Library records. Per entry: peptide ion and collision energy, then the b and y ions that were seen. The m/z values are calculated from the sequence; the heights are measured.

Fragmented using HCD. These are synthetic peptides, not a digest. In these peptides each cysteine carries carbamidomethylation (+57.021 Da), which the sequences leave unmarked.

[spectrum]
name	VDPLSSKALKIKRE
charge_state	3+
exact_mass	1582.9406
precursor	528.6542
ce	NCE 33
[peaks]
1. 215.103: 29 (b2+)
2. 304.162: 5 (y2+)
3. 312.155: 1 (b3+)
4. 337.221: 2 (y5++)
5. 429.282: 2 (y7++)
6. 432.257: 9 (y3+)
7. 493.329: 7 (y8++)
8. 536.846: 10 (y9++)
9. 545.341: 17 (y4+)
10. 580.362: 100 (y10++)
11. 636.904: 57 (y11++)
12. 673.436: 15 (y5+)
13. 685.430: 90 (y12++)
14. 742.943: 15 (y13++)
15. 786.520: 11 (y6+)
16. 857.557: 16 (y7+)
17. 985.652: 2 (y8+)
18. 1072.684: 2 (y9+)
19. 1159.716: 7 (y10+)

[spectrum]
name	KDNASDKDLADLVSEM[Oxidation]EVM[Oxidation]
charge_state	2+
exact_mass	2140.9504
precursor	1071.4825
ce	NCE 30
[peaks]
1. 166.053: 77 (y1+)
2. 244.129: 15 (b2+)
3. 265.122: 100 (y2+)
4. 394.164: 16 (y3+)
5. 429.209: 12 (b4+)
6. 516.241: 17 (b5+)
7. 541.200: 54 (y4+)
8. 587.273: 8 (b11++)
9. 631.268: 64 (b6+)
10. 643.815: 14 (b12++)
11. 670.242: 10 (y5+)
12. 736.865: 11 (b14++)
13. 757.274: 46 (y6+)
14. 759.363: 37 (b7+)
15. 801.386: 33 (b15++)
16. 856.343: 32 (y7+)
17. 857.382: 5 (y15++)
18. 874.390: 34 (b8+)
19. 874.904: 28 (b16++)
20. 939.425: 100 (b17++)
21. 969.427: 17 (y8+)
22. 987.474: 41 (b9+)
23. 988.959: 58 (b18++)
24. 1058.511: 49 (b10+)
25. 1084.454: 5 (y9+)
26. 1173.538: 59 (b11+)
27. 1286.622: 43 (b12+)
28. 1385.691: 83 (b13+)
29. 1472.723: 8 (b14+)

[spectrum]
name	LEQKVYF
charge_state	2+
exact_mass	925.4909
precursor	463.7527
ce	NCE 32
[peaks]
1. 166.086: 100 (y1+)
2. 243.134: 35 (b2+)
3. 329.150: 25 (y2+)
4. 371.193: 10 (b3+)
5. 428.218: 3 (y3+)
6. 499.287: 9 (b4+)
7. 556.313: 19 (y4+)
8. 598.356: 25 (b5+)
9. 684.372: 15 (y5+)
10. 813.414: 9 (y6+)

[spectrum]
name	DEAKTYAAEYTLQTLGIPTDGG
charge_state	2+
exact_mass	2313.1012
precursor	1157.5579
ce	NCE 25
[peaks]
1. 349.135: 1 (y4+)
2. 446.188: 100 (y5+)
3. 559.272: 3 (y6+)
4. 616.294: 7 (y7+)
5. 708.320: 1 (b6+)
6. 729.378: 3 (y8+)
7. 779.357: 2 (b7+)
8. 793.373: 1 (b14++)
9. 830.425: 4 (y9+)
10. 850.394: 3 (b8+)
11. 878.425: 5 (b16++)
12. 934.967: 3 (b17++)
13. 958.484: 3 (y10+)
14. 979.437: 3 (b9+)
15. 1071.568: 1 (y11+)
16. 1142.500: 2 (b10+)
17. 1243.548: 1 (b11+)
18. 1356.632: 2 (b12+)
19. 1484.690: 1 (b13+)

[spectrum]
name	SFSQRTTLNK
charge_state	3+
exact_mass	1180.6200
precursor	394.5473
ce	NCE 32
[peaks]
1. 147.113: 50 (y1+)
2. 235.108: 20 (b2+)
3. 261.156: 37 (y2+)
4. 374.240: 7 (y3+)
5. 430.751: 10 (y7++)
6. 474.267: 100 (y8++)
7. 475.287: 7 (y4+)
8. 547.801: 10 (y9++)
9. 576.335: 3 (y5+)

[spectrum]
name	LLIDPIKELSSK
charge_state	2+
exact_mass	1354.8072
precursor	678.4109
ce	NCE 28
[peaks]
1. 147.113: 10 (y1+)
2. 227.175: 100 (b2+)
3. 234.145: 14 (y2+)
4. 321.177: 10 (y3+)
5. 340.259: 11 (b3+)
6. 434.261: 13 (y4+)
7. 451.271: 42 (y8++)
8. 455.286: 31 (b4+)
9. 508.785: 33 (y9++)
10. 552.339: 3 (b5+)
11. 563.304: 8 (y5+)
12. 565.327: 98 (y10++)
13. 621.869: 40 (y11++)
14. 665.423: 3 (b6+)
15. 691.398: 9 (y6+)
16. 793.518: 1 (b7+)
17. 804.483: 4 (y7+)
18. 901.535: 97 (y8+)
19. 922.561: 10 (b8+)
20. 1016.562: 65 (y9+)
21. 1035.645: 7 (b9+)
22. 1122.677: 6 (b10+)
23. 1129.646: 59 (y10+)
24. 1209.709: 5 (b11+)
25. 1242.730: 2 (y11+)

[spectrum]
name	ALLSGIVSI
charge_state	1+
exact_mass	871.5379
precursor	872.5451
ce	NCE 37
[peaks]
1. 132.102: 4 (y1+)
2. 185.128: 100 (b2+)
3. 219.134: 28 (y2+)
4. 298.213: 36 (b3+)
5. 318.202: 6 (y3+)
6. 385.245: 12 (b4+)
7. 442.266: 93 (b5+)
8. 555.350: 12 (b6+)

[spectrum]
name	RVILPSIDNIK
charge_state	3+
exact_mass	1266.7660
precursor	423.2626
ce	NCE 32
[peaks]
1. 147.113: 11 (y1+)
2. 256.177: 18 (b2+)
3. 260.197: 6 (y2+)
4. 369.261: 100 (b3+)
5. 374.240: 21 (y3+)
6. 393.721: 14 (y7++)
7. 482.345: 71 (b4+)
8. 489.267: 19 (y4+)
9. 602.351: 13 (y5+)
10. 666.430: 5 (b6+)
11. 689.383: 25 (y6+)
12. 786.436: 15 (y7+)

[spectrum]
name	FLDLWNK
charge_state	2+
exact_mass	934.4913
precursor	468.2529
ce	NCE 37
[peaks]
1. 147.113: 17 (y1+)
2. 261.160: 100 (b2+)
3. 376.187: 16 (b3+)
4. 447.235: 41 (y3+)
5. 560.319: 17 (y4+)
6. 675.346: 33 (y5+)
7. 788.430: 14 (y6+)

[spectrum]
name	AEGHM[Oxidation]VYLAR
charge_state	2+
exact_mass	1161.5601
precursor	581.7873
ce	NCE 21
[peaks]
1. 175.119: 6 (y1+)
2. 201.087: 4 (b2+)
3. 246.156: 7 (y2+)
4. 359.240: 6 (y3+)
5. 395.167: 15 (b4+)
6. 453.237: 19 (y7++)
7. 481.747: 100 (y8++)
8. 522.303: 12 (y4+)
9. 542.203: 11 (b5+)
10. 546.269: 14 (y9++)
11. 621.372: 14 (y5+)
12. 641.271: 9 (b6+)
13. 768.407: 18 (y6+)
14. 804.334: 5 (b7+)
15. 917.419: 4 (b8+)
16. 962.488: 8 (y8+)
17. 988.456: 6 (b9+)

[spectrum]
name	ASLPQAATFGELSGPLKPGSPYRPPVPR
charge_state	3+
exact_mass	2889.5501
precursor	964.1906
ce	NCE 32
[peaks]
1. 159.076: 12 (b2+)
2. 175.119: 12 (y1+)
3. 272.172: 12 (y2+)
4. 491.285: 7 (y8++)
5. 497.272: 5 (b5+)
6. 565.346: 17 (y5+)
7. 568.309: 7 (b6+)
8. 611.838: 79 (y11++)
9. 639.346: 5 (b7+)
10. 675.886: 7 (y12++)
11. 780.954: 21 (y14++)
12. 809.465: 40 (y15++)
13. 852.981: 45 (y16++)
14. 887.462: 2 (b9+)
15. 909.523: 40 (y17++)
16. 955.505: 5 (b20++)
17. 974.044: 17 (y18++)
18. 981.563: 2 (y8+)
19. 1002.555: 95 (y19++)
20. 1004.031: 5 (b21++)
21. 1076.089: 76 (y20++)
22. 1126.613: 100 (y21++)
23. 1162.131: 86 (y22++)
24. 1163.613: 10 (b23++)
25. 1197.650: 93 (y23++)
26. 1222.669: 10 (y11+)
27. 1261.679: 26 (y24++)
28. 1310.200: 93 (b26++)